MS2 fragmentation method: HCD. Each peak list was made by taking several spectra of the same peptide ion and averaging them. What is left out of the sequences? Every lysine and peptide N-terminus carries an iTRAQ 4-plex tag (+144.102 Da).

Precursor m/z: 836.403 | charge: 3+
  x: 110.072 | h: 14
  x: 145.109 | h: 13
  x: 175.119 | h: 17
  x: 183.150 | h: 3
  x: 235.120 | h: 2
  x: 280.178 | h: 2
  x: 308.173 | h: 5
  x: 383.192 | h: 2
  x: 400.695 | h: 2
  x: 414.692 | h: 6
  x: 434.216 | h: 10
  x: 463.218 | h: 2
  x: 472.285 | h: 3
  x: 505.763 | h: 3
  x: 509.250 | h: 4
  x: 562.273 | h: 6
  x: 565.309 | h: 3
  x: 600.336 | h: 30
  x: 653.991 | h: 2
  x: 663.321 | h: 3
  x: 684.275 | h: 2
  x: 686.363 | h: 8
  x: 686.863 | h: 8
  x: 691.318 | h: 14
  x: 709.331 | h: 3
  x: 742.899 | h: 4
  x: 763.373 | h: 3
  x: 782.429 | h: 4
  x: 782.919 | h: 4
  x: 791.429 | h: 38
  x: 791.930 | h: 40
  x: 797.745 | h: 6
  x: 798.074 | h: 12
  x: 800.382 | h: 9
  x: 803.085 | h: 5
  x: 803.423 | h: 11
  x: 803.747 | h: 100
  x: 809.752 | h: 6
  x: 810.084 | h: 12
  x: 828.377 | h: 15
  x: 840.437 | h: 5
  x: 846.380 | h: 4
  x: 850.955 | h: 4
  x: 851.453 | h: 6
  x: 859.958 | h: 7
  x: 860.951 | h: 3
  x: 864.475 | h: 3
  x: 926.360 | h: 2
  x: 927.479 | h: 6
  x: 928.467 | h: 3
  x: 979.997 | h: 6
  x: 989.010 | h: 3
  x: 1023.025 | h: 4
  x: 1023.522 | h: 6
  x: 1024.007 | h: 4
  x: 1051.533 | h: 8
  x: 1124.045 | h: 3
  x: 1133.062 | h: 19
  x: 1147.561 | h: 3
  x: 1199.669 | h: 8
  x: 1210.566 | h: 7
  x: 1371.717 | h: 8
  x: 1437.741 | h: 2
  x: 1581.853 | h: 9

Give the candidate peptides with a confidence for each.
YGS(ph)QEHPIGDKSFQNYIR [firm, 99%]

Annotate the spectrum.
| m/z | ion |
|---|---|
| 803.747 | parent-H3PO4 3+ |
| 791.930 | y12 2+ 13C |
| 791.429 | y12 2+ |
| 600.336 | y8 2+ |
| 175.119 | y1 |
| 828.377 | b6-H3PO4 |
| 110.072 | Imm-H |
| 691.318 | b5-H3PO4 |
| 145.109 | whole tag |
| 434.216 | b3-H3PO4 |
| 1581.853 | y12 |
| 1371.717 | y10 |
| 686.863 | y10 2+ 13C |
| 1051.533 | y17-H3PO4 2+ |
| 686.363 | y10 2+ |
| 1199.669 | y8 |
| 859.958 | y13 2+ |
| 1210.566 | b10-H3PO4 |
| 1023.522 | y16-H3PO4 2+ 13C |
| 562.273 | b4-H3PO4 |
| 851.453 | y13-NH3 2+ |
| 414.692 | b6-H3PO4 2+ |
| 308.173 | b1 |
| 840.437 | y6 |
| 1024.007 | y16-H3PO4 2+ 13C2 |
| 742.899 | y11 2+ |
| 1023.025 | y16-H3PO4 2+ |
| 782.919 | y12-NH3 2+ |
| 782.429 | y12-H2O 2+ |
| 850.955 | y13-H2O 2+ |
| 565.309 | y4 |
| 463.218 | b7-H3PO4 2+ |
| 235.120 | HP internal |
| 383.192 | PIGD internal |
| 926.360 | b6 |
| 280.178 | a1 |

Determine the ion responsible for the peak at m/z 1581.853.
For m/z 1581.853, the assignment is y12: the last 12 residues (PIGDKSFQNYIR), charge 1+.

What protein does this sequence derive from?
Ras GTPase-activating protein 3 (Rasa3, Q60790), residues 807 to 824.